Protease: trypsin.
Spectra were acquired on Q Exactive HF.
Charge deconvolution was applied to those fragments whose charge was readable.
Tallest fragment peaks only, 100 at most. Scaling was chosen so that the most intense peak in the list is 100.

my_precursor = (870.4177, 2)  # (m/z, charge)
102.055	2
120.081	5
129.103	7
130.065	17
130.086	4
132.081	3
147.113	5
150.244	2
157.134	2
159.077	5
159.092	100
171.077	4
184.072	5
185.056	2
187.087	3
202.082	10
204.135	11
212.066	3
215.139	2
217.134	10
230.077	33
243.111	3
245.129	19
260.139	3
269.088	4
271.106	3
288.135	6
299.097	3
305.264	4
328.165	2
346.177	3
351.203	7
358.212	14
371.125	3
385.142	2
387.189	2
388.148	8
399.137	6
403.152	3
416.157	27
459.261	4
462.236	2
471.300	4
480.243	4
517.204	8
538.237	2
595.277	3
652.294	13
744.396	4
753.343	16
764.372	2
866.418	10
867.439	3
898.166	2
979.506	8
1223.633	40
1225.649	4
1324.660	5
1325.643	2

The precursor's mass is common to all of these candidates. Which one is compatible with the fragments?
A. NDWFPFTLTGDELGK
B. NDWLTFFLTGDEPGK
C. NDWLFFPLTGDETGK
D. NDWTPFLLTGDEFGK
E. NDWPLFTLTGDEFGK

Answer: D

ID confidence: very high
Explained peaks:
147.113	y1
204.135	y2
351.203	y3
480.243	y4
595.277	y5
652.294	y6
753.343	y7
866.418	y8
979.506	y9
1223.633	y11
230.077	b2
416.157	b3
517.204	b4
129.103	y1-H2O
130.086	y1-NH3
462.236	y4-H2O
212.066	b2-H2O
202.082	a2
159.077	internal TG
215.139	internal LT
217.134	internal PF-CO
245.129	internal PF
260.139	internal WT-CO
288.135	internal WT
328.165	internal TPF-H2O
346.177	internal TPF
358.212	internal PFL
387.189	internal LTGD
459.261	internal TPFL
471.300	internal PFLL
102.055	imm(E)
120.081	imm(F)
159.092	imm(W)